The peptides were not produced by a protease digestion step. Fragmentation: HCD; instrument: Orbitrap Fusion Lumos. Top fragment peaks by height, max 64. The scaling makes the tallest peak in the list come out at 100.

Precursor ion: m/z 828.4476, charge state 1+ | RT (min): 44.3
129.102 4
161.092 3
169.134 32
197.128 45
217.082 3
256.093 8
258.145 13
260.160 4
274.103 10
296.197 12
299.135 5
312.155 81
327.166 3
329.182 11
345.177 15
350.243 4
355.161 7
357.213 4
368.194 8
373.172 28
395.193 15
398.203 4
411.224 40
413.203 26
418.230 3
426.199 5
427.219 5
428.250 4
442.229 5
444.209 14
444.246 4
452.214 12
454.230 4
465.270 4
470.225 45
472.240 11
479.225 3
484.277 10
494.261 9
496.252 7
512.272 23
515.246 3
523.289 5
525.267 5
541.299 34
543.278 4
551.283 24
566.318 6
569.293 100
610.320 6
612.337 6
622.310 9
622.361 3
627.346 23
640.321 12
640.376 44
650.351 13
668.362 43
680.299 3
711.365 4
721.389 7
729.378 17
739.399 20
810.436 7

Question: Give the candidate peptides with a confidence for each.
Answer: VPVDTGVAA (prob. 0.99)

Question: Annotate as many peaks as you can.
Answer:
ion	m/z
y2	161.092
a2	169.134
b2	197.128
internal DT	217.082
internal DTG-H2O	256.093
internal TGV	258.145
y3	260.160
internal DTG	274.103
b3	296.197
internal PVD	312.155
internal TGVA	329.182
internal VDTG	373.172
b4	411.224
internal PVDT	413.203
y5	418.230
internal PVDTG	470.225
a5	484.277
b5-H2O	494.261
b5	512.272
y6-H2O	515.246
a6	541.299
b6-H2O	551.283
b6	569.293
b7-H2O	650.351
b7	668.362
y8-H2O	711.365
b8-H2O	721.389
y8	729.378
b8	739.399
prec-H2O	810.436

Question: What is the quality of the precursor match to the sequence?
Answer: +1.7 ppm, based on a calculated m/z of 828.4462.